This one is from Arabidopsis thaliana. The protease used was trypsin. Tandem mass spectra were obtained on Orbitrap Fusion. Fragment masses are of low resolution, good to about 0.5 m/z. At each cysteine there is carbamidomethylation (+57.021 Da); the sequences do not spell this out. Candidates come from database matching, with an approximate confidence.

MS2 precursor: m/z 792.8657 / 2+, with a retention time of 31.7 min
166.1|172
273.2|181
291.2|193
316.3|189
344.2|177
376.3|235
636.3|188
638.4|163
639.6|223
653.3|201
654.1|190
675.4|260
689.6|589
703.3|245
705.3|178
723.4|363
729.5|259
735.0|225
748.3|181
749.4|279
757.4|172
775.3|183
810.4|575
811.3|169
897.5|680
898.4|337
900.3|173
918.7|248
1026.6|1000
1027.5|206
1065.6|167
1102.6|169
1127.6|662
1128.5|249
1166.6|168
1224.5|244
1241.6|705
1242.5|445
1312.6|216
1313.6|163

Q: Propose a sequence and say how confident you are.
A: ASNANTESSSFISNR - 99%

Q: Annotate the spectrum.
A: 273.2 [b3], 316.3 [a4], 344.2 [b4], 376.3 [y3], 636.3 [y5], 723.4 [y6], 757.4 [y14²⁺ or b8-H2O], 775.3 [b8], 810.4 [y7], 811.3 [y7+i], 897.5 [y8], 898.4 [y8+i], 1026.6 [y9], 1027.5 [y9+i], 1127.6 [y10], 1128.5 [y10+i], 1224.5 [y11-NH3], 1241.6 [y11], 1242.5 [y11+i], 1312.6 [y12], 1313.6 [y12+i]

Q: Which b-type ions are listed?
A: b3, b4 and b8.